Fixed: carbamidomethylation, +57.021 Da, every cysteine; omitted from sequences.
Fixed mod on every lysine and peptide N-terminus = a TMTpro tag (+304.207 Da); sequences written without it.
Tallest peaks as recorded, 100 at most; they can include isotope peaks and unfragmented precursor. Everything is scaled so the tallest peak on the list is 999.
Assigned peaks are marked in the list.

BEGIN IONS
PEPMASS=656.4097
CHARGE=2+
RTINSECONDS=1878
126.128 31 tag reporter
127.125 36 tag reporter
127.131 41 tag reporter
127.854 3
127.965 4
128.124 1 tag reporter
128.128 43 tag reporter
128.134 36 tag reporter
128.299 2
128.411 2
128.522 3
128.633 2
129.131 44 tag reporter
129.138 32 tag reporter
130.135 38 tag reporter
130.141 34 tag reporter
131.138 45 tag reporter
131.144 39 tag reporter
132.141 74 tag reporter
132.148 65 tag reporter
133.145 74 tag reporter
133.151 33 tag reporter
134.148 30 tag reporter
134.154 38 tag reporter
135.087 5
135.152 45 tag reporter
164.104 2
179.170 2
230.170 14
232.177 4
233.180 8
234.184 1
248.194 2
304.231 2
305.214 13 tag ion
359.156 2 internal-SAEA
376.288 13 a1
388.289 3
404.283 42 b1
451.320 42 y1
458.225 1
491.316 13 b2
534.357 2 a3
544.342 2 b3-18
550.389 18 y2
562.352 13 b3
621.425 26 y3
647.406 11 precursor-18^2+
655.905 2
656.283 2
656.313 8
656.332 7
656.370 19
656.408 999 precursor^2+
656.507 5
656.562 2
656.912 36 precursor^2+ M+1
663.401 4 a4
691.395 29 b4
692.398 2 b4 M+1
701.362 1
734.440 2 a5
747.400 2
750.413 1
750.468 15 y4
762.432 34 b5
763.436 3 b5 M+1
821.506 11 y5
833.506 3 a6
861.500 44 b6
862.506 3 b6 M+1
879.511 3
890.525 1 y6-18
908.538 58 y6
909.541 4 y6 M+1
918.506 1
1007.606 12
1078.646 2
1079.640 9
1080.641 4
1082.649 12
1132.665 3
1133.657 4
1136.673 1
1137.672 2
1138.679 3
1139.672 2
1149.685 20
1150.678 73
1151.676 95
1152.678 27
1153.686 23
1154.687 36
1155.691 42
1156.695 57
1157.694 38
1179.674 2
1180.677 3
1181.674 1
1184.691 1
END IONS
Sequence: VSAEAVK (confidence 0.99)
Precursor error: -0.5 ppm
Explained intensity: 79%
Cleavages seen: 6 of 6
Organism: Mus musculus
Stretches of unproven order: none

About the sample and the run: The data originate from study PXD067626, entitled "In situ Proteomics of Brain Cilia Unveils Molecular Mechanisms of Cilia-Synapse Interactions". The specimen is from Mus musculus. Proximity biotinylation with an Arl13b-TurboID knock-in mouse was used to map the proteome of primary cilia in brain and compare it with kidney cilia. Streptavidin-enriched biotinylated proteins from TurboID and control tissues were quantified by multiplexed TMTpro proteomics after high-pH fractionation. Sample details: extract: streptavidin-enriched biotinylated proteins; fraction: fraction 5. Proteolysis: trypsin. Ion dissociation was performed by HCD.